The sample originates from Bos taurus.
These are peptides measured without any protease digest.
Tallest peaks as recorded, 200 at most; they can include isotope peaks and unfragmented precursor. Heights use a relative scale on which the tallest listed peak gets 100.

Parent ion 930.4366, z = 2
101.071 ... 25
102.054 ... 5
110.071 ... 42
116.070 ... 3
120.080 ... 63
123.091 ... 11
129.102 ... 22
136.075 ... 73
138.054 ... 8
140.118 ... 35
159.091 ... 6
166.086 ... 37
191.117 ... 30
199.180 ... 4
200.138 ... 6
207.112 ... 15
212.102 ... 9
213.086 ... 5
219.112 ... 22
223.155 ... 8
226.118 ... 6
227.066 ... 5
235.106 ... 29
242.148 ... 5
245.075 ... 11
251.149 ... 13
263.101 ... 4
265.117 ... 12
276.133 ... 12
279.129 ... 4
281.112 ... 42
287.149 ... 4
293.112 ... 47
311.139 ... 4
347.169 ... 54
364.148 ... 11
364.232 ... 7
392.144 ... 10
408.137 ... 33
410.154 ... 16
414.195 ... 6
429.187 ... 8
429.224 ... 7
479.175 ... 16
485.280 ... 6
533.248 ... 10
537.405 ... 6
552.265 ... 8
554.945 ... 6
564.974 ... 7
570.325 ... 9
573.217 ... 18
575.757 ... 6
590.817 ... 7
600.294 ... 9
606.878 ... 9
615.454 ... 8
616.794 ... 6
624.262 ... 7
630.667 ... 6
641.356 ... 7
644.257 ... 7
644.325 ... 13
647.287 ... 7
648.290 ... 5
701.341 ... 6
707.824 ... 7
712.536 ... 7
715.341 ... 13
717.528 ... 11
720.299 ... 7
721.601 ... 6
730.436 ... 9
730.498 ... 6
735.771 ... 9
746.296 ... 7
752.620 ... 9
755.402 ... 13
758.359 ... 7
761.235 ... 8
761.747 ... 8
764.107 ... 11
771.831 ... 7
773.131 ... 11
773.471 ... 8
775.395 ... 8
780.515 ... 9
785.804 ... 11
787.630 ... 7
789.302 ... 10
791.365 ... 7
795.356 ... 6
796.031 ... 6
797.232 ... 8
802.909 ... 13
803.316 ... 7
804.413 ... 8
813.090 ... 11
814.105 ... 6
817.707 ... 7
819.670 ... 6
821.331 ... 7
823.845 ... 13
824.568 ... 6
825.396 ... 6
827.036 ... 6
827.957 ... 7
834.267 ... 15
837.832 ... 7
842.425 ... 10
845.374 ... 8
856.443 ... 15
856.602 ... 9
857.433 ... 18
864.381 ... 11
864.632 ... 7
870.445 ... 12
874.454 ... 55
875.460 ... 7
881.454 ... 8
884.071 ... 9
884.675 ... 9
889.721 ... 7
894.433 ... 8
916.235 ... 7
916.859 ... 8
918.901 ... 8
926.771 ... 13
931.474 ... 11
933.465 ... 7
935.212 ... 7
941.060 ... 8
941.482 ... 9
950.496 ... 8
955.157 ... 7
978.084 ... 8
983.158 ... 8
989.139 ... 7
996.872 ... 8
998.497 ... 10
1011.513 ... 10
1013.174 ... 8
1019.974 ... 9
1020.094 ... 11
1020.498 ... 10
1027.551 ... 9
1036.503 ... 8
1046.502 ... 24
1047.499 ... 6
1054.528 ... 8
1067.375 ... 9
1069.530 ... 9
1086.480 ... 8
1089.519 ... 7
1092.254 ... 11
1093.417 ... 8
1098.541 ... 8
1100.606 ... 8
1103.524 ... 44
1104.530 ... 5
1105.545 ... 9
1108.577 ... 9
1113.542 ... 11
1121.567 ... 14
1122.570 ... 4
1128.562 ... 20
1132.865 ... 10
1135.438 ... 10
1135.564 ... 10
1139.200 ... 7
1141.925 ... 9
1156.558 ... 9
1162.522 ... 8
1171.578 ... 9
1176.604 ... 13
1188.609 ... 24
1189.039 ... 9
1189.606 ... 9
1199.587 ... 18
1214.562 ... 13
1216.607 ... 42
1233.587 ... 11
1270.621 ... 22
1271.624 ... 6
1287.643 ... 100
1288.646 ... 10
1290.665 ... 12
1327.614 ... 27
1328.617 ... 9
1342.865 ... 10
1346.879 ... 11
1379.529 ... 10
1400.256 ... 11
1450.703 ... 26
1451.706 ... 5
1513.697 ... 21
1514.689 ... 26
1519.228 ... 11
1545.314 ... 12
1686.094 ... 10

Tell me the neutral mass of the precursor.
A neutral mass of 1858.859 Da follows from (m/z − 1.00728) × 2.

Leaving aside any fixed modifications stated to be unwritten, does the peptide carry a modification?
No.

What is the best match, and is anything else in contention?
#1 AFQWNKVGDGLAYEDF, 99%

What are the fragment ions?
101.071 [Imm-Q], 102.054 [Imm-E], 120.080 [Imm-F], 136.075 [Imm-Y], 159.091 [Imm-W], 166.086 [y1], 191.117 [a2], 207.112 [internal AY-CO], 219.112 [b2], 227.066 [internal ED-H2O], 235.106 [internal AY], 242.148 [internal GLA], 245.075 [internal ED], 263.101 [y2-H2O], 265.117 [internal YE-CO], 276.133 [internal FQ], 281.112 [y2], 293.112 [internal YE], 347.169 [b3], 364.148 [internal AYE], 392.144 [y3-H2O], 408.137 [internal YED], 410.154 [y3], 429.187 [internal QWN], 429.224 [internal WNK], 479.175 [internal AYED], 533.248 [b4], 552.265 [b10++], 573.217 [y4], 600.294 [b11-NH3++], 644.257 [y5], 644.325 [b12++], 647.287 [b5], 648.290 [b5 M+1], 758.359 [b6-NH3], 856.443 [b7-H2O], 857.433 [b7-NH3], 874.454 [b7], 875.460 [b7 M+1], 1046.502 [b9], 1047.499 [b9 M+1], 1103.524 [b10], 1104.530 [b10 M+1], 1188.609 [a11], 1189.606 [a11 M+1], 1199.587 [b11-NH3], 1216.607 [b11], 1270.621 [b12-NH3], 1271.624 [b12-NH3 M+1], 1287.643 [b12], 1288.646 [b12 M+1], 1327.614 [y12], 1328.617 [y12 M+1], 1450.703 [b13], 1451.706 [b13 M+1], 1513.697 [y13], 1514.689 [y13 M+1]